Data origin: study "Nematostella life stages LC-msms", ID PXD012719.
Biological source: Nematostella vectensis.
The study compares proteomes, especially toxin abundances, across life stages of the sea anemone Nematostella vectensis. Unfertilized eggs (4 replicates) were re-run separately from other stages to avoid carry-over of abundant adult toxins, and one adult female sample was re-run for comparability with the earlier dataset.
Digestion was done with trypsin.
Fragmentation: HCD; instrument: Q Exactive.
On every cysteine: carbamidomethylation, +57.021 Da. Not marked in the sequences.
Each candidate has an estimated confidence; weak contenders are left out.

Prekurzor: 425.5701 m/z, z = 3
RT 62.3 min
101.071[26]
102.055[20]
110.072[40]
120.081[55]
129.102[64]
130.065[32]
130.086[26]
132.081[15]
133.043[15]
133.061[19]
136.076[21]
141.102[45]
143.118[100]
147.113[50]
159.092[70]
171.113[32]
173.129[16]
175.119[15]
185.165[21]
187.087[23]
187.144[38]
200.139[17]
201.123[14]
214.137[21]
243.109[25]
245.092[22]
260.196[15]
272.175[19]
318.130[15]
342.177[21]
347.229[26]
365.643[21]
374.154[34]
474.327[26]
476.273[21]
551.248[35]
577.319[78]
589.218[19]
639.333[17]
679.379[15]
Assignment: VNQIGSVTESIK
ID confidence: 99%
Molecular formula: C54H95N15O20; Calculated monoisotopic mass: 1273.6878 Da; Precursor mass error: +0.5 ppm; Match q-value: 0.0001; Taxon: Nematostella vectensis; Residues whose order the peaks leave open: V1-Q3, I4-V7
What each peak is: imm. Q = 101.071; imm. E = 102.055; y1-H2O = 129.102; y1-NH3 = 130.086; y1 = 147.113; y2 = 260.196; b3 = 342.177; y3 = 347.229; y4 = 476.273; y5 = 577.319